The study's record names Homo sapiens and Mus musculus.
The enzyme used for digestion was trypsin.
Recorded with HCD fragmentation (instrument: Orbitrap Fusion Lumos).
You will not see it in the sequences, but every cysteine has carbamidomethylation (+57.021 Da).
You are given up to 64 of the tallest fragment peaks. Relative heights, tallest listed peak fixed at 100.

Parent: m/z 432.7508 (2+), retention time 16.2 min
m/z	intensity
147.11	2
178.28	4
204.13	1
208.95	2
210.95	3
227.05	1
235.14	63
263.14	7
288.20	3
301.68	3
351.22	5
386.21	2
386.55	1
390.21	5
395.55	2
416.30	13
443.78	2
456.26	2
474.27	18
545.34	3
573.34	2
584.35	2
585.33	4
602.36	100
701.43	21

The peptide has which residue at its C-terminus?
That is lysine (K).

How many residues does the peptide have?
It has 7 residues.

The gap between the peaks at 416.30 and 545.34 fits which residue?
A residue mass of 129.04, that of glutamate (E), matches the observed gap of 129.04.

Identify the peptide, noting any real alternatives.
* YVGELRK (almost certain, 99%)

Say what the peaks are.
y1 at 147.11, y3 at 416.30, y4 at 545.34, y5 at 602.36, y5++ at 301.68, y6 at 701.43, y6++ at 351.22, b2 at 263.14, y5-H2O at 584.35, y5-NH3 at 585.33, a2 at 235.14, int. GELR at 456.26

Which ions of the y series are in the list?
y1, y3, y4, y5 and y6.